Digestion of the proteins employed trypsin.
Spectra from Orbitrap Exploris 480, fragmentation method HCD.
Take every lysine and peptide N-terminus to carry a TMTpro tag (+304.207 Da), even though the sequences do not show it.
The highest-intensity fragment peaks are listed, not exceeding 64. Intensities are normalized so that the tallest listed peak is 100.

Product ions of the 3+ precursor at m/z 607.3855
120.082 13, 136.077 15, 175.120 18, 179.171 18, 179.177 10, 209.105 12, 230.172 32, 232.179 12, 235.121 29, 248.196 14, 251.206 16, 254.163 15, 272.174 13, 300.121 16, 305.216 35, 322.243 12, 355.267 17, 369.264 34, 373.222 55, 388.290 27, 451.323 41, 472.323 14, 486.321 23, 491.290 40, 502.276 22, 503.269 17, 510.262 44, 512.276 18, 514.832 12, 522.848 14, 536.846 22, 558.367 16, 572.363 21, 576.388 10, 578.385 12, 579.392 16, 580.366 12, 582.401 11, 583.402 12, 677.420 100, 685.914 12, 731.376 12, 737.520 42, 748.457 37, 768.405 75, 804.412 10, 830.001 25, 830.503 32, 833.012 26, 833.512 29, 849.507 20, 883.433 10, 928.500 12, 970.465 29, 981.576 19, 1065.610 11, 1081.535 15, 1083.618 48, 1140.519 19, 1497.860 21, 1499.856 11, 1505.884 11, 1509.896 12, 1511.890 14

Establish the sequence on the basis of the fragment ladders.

The precursor at m/z 607.3855 with charge 3+ has a neutral mass of 1819.135 Da.

y series from the C-terminal end, starting value H2O + H+ (19.018):
y1 451.323: +432.305 = K(+304.21)
y2 580.366: +129.043 = E
y3 677.420: +97.054 = P
y4 748.457: +71.037 = A
y5 849.507: +101.050 = T
y7 1083.618: +234.111 = a gap that fits A + Y, or F + S, or H + P (order open)
Last y -> MH+ (whole peptide): 736.52 = K(+304.21) with the terminal +304.21

Putting the steps together: K[234.111 Da]TAPEK. This is not a full sequence.

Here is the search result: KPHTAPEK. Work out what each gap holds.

234.111 = PH (calculated 234.112)
Whole peptide: calculated 1819.114 Da, measured 1819.135.

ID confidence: confident
Interpreted peaks: intact tag = 305.216, b1(2+) = 369.264, y1 = 451.323, b3(2+) = 486.321, b4(2+) = 536.846, b5(2+) = 572.363, y2 = 580.366, y3 = 677.420, b1 = 737.520, y4 = 748.457, y5 = 849.507, y7-H2O = 1065.610, y7 = 1083.618